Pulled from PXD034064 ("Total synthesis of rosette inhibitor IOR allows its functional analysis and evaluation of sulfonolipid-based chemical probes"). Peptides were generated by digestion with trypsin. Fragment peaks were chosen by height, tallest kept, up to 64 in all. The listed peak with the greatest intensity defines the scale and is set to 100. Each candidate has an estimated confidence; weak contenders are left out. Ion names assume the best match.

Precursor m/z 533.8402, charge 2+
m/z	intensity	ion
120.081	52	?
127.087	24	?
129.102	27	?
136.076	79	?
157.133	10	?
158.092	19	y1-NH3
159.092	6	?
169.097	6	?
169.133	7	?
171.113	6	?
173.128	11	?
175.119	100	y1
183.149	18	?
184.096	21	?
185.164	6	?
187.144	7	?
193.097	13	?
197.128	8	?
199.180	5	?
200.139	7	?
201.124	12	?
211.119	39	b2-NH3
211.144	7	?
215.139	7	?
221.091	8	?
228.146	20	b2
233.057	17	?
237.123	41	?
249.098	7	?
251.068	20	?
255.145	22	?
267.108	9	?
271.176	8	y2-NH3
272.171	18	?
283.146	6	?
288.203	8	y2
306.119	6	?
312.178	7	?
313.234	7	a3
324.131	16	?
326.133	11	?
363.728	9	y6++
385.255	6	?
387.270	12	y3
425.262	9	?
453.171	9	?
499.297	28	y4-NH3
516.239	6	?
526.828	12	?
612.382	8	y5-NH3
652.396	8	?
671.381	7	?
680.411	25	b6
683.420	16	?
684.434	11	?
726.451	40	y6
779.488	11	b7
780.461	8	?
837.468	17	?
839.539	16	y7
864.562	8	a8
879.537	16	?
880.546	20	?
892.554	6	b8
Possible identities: {"ARIPLEVLR": "99%"}
Modifications: none; Calculated mass: 1065.6659 Da; Mass error: -0.0 ppm; Intensity explained: 35%; Backbone bonds with an ion: 5 of 8; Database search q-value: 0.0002; Protein: asparagine--tRNA ligase (PTSG_08758, F2UKL7); Position in protein: 174-182; Organism: Salpingoeca rosetta; Precursor neutral mass: 1065.666 Da